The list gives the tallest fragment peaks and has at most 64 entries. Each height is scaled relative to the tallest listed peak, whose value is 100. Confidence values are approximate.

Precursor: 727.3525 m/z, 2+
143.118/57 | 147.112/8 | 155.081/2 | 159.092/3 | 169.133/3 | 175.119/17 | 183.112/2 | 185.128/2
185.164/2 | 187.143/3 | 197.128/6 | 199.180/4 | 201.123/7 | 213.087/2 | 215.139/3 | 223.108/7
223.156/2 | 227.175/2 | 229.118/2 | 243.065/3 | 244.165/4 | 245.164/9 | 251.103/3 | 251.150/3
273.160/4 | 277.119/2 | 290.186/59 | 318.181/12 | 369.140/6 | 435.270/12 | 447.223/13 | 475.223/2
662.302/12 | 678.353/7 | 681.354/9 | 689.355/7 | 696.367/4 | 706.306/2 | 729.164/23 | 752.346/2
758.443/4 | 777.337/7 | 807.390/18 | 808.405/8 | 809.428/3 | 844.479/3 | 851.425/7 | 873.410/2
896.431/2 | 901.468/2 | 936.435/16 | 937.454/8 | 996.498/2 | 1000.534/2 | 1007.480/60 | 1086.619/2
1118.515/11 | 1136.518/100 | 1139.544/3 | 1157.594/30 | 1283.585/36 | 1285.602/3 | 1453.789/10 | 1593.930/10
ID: (cam)-LFEAEEQDLFR (confidence 0.80)
Measured neutral mass: 1452.690 Da
What each peak is: 143.118 [a1], 175.119 [y1], 201.123 [internal DL-CO], 229.118 [internal DL], 277.119 [internal FE], 290.186 [a2], 318.181 [b2], 435.270 [y3], 447.223 [b3], 678.353 [y5], 807.390 [y6], 936.435 [y7], 1007.480 [y8], 1118.515 [y9-H2O], 1136.518 [y9], 1283.585 [y10]

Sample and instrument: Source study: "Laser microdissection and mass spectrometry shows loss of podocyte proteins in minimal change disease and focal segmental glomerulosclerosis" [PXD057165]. Sample species: Homo sapiens. Conditions of this sample: material: kidney glomeruli (laser-microdissected, FFPE biopsy); clinical group: control (time zero kidney transplant). Protease used: trypsin. Data acquired on Q Exactive.